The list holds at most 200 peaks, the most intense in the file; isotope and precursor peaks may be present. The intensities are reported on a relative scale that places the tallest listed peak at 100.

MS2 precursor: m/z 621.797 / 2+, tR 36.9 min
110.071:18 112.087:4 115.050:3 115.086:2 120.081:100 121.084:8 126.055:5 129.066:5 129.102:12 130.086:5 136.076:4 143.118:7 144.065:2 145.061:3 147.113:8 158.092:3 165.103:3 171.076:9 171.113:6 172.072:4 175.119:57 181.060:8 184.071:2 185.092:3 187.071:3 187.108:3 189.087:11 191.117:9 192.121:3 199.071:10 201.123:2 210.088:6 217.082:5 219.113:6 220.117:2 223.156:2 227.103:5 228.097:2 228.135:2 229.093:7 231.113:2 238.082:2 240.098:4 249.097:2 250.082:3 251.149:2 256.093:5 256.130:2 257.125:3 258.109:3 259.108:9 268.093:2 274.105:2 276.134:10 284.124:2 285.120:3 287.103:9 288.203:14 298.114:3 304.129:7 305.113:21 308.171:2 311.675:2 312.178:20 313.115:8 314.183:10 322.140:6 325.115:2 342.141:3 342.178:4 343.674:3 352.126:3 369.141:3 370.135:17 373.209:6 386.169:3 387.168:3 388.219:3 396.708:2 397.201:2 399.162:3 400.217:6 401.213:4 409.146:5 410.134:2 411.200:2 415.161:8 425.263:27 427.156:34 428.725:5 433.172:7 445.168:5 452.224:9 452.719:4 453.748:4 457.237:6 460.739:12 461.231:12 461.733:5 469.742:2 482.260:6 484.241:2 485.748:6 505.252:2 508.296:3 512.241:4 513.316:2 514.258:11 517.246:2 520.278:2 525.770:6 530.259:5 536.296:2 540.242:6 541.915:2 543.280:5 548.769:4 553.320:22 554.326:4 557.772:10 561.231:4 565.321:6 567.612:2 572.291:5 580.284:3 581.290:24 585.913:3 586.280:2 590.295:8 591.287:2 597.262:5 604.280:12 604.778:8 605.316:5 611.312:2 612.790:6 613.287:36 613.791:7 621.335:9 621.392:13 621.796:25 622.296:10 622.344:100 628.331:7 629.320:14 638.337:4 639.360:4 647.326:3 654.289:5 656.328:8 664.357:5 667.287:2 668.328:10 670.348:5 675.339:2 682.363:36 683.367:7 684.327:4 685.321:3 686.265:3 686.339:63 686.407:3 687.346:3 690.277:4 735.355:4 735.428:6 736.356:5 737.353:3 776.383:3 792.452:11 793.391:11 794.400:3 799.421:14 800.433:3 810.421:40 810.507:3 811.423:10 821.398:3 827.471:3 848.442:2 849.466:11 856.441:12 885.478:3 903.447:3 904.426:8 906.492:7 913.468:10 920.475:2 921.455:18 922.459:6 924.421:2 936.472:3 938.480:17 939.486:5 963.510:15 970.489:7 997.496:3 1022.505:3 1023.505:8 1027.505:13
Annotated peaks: 175.119 -> y(1) +R, 288.203 -> y(2) +L, 425.263 -> y(3) +H, 553.320 -> y(4) +Q, 682.363 -> y(5) +E, 810.421 -> y(6) +Q, 938.480 -> y(7) +Q, 469.742 -> y(7)++, 543.280 -> y(8)++ +F, 305.113 -> b(2) +[+27.9949]-EF, 433.172 -> b(3) +Q, 561.231 -> b(4) +Q, 690.277 -> b(5) +E, 158.092 -> y(1)-NH3, 536.296 -> y(4)-NH3, 664.357 -> y(5)-H2O, 793.391 -> y(6)-NH3, 396.708 -> y(6)-H2O++, 397.201 -> y(6)-NH3++, 920.475 -> y(7)-H2O, 921.455 -> y(7)-NH3, 460.739 -> y(7)-H2O++, 461.231 -> y(7)-NH3++, 287.103 -> b(2)-H2O, 415.161 -> b(3)-H2O, 612.790 -> precursor-H2O++, 613.287 -> precursor-NH3++, 621.796 -> precursor++, 223.156 -> internal-HL-CO, 240.098 -> internal-QE-H2O, 251.149 -> internal-HL, 257.125 -> internal-QQ, 258.109 -> internal-QE, 276.134 -> internal-FQ, 386.169 -> internal-QQE, 110.071 -> immonium H, 112.087 -> immonium R-NH3, 120.081 -> immonium F, 121.084 -> immonium F 13C, 461.733 -> y(7)-NH3++ 13C, 554.326 -> y(4) 13C, 613.791 -> precursor-NH3++ 13C, 622.296 -> precursor++ 13C, 683.367 -> y(5) 13C, 794.400 -> y(6)-NH3 13C, 811.423 -> y(6) 13C, 922.459 -> y(7)-NH3 13C, 939.486 -> y(7) 13C
What it could be:
- [+27.9949]-EFQQEQHLR (0.85)
Mods: formylation on the N-terminus; Elemental formula: C53H79N17O18; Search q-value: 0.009

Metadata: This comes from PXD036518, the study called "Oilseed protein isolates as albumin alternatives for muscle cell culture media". Recorded for this sample: organism: Brassica napus; material: rapeseed protein isolate; extract: alkaline extraction, acid precipitation, soluble at pH 7.2, ultrafiltration 3 kDa. Digestion enzyme: trypsin. Fragmentation by HCD; spectra measured on Orbitrap Exploris 480.